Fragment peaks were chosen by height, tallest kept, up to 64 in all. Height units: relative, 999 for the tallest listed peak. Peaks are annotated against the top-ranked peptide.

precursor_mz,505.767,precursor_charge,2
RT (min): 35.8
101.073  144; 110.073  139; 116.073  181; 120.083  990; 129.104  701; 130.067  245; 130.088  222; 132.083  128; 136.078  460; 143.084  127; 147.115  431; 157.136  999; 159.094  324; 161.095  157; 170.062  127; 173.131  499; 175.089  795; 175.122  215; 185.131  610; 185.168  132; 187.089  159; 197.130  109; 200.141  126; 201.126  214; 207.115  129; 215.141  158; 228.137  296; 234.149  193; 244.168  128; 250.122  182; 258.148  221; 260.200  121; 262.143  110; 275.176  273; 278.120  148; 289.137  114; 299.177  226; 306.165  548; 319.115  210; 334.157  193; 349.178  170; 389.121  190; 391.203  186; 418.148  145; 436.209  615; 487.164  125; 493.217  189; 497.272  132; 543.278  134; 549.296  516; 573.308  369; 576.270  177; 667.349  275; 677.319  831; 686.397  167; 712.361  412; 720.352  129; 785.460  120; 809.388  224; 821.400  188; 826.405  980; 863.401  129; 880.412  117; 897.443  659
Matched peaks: 147.12 is y1 | 262.14 is y2 | 349.18 is y3 | 436.21 is y4 | 549.30 is y5 | 712.36 is y6 | 826.41 is y7 | 897.44 is y8 | 185.13 is b2 | 299.18 is b3 | 129.10 is y1-H2O | 130.09 is y1-NH3 | 880.41 is y8-NH3 | 157.14 is a2 | 391.20 is int. NYL | 136.08 is Imm-Y
Matches: {"LANYLSSDK": 0.99}
Molecular formula: C44H71N11O16
Calculated mass: 1009.5080 Da
Intensity explained: 40%
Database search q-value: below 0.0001
Protein: Extracellular solute-binding protein (C122C_0553, A0A9Q3XTF9)
Protein positions: 311-319
Taxon: Leuconostoc gasicomitatum
Neutral mass: 1009.519 Da
Order not fixed by the main ion series: none

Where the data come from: Experimental condition: material: bacterial cells; medium: meat simulation medium; time: exponential growth phase. Proteolysis was carried out with trypsin. For these measurements the instrument was Q Exactive HF-X and fragmentation was done by HCD.